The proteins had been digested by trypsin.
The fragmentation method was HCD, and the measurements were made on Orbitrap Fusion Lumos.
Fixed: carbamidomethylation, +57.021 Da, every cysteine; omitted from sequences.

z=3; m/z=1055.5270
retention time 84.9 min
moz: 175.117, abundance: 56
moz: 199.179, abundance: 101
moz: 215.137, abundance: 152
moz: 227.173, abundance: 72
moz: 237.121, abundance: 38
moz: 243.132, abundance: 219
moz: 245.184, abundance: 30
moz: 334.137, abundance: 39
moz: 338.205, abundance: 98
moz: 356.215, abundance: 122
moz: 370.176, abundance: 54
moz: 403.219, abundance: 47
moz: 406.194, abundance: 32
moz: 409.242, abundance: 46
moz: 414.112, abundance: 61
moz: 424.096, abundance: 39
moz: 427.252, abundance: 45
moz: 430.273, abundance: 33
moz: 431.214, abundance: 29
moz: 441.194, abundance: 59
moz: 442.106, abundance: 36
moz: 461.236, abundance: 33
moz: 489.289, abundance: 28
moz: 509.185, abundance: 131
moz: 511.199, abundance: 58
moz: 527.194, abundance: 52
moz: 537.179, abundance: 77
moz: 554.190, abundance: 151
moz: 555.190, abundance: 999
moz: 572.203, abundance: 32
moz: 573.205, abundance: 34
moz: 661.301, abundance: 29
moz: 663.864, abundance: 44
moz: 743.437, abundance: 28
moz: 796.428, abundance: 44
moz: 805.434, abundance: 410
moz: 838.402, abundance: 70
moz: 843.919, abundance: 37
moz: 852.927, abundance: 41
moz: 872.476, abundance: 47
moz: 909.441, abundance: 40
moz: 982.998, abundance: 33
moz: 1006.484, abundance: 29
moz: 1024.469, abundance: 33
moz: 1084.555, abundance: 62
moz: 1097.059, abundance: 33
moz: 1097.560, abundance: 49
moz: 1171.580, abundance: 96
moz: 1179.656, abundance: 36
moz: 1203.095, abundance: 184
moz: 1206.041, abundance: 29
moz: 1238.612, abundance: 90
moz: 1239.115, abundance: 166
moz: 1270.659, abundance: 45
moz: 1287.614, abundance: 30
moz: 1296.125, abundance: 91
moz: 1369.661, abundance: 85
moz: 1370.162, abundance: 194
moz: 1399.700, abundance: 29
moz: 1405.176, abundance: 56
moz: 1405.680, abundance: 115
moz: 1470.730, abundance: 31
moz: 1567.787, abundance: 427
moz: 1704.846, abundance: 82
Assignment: ELLAFDAPDLDLFHPAEVSPDEAIELAAR
Conf.: 0.99
Molecular formula: C143H218N34O47; Mass error: -3.8 ppm; Bonds covered: 19 of 28; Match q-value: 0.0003
Peaks accounted for: y1 = 175.117, y4 = 430.273, y7 = 743.437, y8 = 872.476, y10 = 1084.555, y11 = 1171.580, y12 = 1270.659, y13 = 1399.700, y14 = 1470.730, y15 = 1567.787, y16 = 1704.846, y16²⁺ = 852.927, y18²⁺ = 982.998, y20²⁺ = 1097.059, y22²⁺ = 1203.095, y23²⁺ = 1238.612, y24²⁺ = 1296.125, y25²⁺ = 1369.661, y26²⁺ = 1405.176, b2 = 243.132, b3 = 356.215, b4 = 427.252, y16-H2O²⁺ = 843.919, y24-NH3²⁺ = 1287.614, b3-H2O = 338.205, b4-H2O = 409.242, a2 = 215.137, AFD internal = 334.137, PDLD internal = 441.194, y20²⁺ 13C = 1097.560, y23²⁺ 13C = 1239.115, y25²⁺ 13C = 1370.162, y26²⁺ 13C = 1405.680